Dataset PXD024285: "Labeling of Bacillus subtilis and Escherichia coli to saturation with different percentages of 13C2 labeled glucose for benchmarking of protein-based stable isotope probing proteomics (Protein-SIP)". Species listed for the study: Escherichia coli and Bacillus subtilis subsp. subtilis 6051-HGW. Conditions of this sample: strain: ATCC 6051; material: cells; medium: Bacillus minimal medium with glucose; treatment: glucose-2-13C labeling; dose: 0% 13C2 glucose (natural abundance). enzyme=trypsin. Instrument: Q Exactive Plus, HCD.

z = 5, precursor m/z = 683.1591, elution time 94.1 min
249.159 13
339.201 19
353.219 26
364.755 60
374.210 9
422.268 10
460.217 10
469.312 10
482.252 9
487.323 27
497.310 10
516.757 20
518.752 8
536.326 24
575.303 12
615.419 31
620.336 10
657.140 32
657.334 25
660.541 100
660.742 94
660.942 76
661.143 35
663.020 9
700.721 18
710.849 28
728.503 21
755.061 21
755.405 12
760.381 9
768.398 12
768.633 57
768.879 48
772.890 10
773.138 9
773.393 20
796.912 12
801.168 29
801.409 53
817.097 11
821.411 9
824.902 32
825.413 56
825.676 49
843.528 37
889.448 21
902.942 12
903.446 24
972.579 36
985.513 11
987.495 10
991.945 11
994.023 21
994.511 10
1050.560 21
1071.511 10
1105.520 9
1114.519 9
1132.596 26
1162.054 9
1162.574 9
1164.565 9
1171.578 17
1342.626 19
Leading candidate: LPIQTGHSESVYIEIDRDDATVEDIKNLLK (0.90)
Elemental formula: C149H243N39O52; Calculated monoisotopic mass: 3410.7569 Da; Precursor error: +0.6 ppm; Backbone bonds with an ion: 13 of 29; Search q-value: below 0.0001; From protein: Aspartate-semialdehyde dehydrogenase (asd, Q04797); Protein positions: 244-273; Organism: Bacillus subtilis; Residues the ladder does not order: P2-Q4, T5-H7, S8-E9, S10-V11, E14-T21, N27-K30
Ion assignments: y_4 at 487.323 | y_5 at 615.419 | y_6 at 728.503 | y_6++ at 364.755 | y_7 at 843.528 | y_7++ at 422.268 | y_8 at 972.579 | y_9++ at 536.326 | y_17++ at 994.023 | y_17+++ at 663.020 | y_18++ at 1050.560 | y_18+++ at 700.721 | y_19+++ at 755.061 | y_21+++ at 817.097 | y_26+++ at 987.495 | y_29^5 at 660.541 | b_7++ at 374.210 | b_9++ at 482.252 | b_11++ at 575.303 | b_24++ at 1342.626 | y_4-H2O at 469.312 | y_17-NH3++ at 985.513 | b_10-H2O++ at 516.757 | b_14-H2O++ at 768.879 | b_21-H2O++ at 1162.054 | b_21-NH3++ at 1162.574 | internal-PIQ at 339.201 | y_29^5 iso1 at 660.742 | y_29^5 iso2 at 660.942 | y_29^5 iso3 at 661.143